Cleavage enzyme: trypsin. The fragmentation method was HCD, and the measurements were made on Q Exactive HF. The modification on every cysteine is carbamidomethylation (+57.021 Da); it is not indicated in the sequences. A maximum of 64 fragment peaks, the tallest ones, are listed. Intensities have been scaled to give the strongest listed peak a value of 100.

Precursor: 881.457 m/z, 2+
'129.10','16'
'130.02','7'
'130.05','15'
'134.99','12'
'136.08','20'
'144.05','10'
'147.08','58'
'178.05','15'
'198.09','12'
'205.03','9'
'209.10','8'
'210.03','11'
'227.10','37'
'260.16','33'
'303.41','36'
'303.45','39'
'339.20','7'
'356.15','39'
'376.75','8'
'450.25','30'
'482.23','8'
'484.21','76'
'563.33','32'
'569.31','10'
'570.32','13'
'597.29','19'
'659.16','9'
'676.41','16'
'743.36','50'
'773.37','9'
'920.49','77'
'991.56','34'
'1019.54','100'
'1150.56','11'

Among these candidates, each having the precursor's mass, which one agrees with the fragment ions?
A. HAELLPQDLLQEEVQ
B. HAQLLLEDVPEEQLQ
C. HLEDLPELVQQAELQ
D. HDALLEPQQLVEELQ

Answer: B
Matched ions (b and y): 2 for A, 9 for B, 2 for C and 2 for D.

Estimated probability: 0.99
Interpreted peaks:
ion	m/z
y1-NH3	130.05
y1	147.08
b2	209.10
internal-PE	227.10
y2	260.16
internal-PEE	356.15
b4	450.25
internal-PEEQ	484.21
b5	563.33
internal-PEEQL	597.29
b6	676.41
y6	743.36
b8	920.49
a9	991.56
b9	1019.54